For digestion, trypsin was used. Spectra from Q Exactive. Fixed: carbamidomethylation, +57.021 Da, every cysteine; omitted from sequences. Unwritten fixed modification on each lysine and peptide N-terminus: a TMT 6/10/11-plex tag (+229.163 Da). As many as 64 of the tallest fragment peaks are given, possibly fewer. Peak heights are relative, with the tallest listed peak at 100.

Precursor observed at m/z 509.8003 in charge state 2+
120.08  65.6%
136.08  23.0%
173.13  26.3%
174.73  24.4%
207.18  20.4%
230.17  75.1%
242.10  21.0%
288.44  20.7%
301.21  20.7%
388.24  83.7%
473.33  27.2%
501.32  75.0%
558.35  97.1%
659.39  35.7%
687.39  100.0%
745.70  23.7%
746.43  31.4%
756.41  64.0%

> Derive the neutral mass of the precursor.
Subtract 1.00728 from the m/z and multiply the result by 2: 1017.586 Da.

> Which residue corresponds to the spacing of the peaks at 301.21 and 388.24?
The separation is 87.03, consistent with serine (S) at residue mass 87.03.

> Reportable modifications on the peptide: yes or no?
None to report.

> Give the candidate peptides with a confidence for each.
ASIGESLL (confidence 98%)

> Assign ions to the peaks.
301.21 → b1
388.24 → b2
501.32 → b3
558.35 → b4
687.39 → b5
756.41 → b6-H2O
473.33 → a3
659.39 → a5
230.17 → intact tag

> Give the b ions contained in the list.
b1, b2, b3, b4 and b5.